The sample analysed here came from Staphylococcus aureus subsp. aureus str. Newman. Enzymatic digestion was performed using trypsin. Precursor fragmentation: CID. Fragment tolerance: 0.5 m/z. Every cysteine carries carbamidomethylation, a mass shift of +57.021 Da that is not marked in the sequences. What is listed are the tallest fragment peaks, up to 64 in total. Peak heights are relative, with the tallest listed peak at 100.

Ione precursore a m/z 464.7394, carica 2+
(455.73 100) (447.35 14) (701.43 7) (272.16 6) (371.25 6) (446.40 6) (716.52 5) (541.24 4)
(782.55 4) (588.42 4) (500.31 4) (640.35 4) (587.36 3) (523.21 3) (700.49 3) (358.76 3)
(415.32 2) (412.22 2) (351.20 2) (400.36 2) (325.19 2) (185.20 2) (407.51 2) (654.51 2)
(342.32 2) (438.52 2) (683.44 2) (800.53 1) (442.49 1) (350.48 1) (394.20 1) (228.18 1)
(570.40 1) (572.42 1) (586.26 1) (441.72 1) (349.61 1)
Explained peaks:
185.20 → y1 +R(+10.01)
272.16 → y2 +S
371.25 → y3 +V
500.31 → y4 +E
587.36 → y5 +S
701.43 → y6 +N
351.20 → y6 2+
782.55 → y7-H2O
325.19 → b3-NH3
412.22 → b4-NH3
541.24 → b5-NH3
640.35 → b6-NH3
455.73 → p-H2O 2+
Hits:
1) QVNSEVSR(+10.01) (99%)
Modified residues: a heavy SILAC label on R8 | Molecular formula: C30[13C]6H63N9[15N]4O15 | Error: -0.7 ppm | Explained intensity: 70% | Cleavages seen: 6 of 7 | Order taken from the database: Q1-V2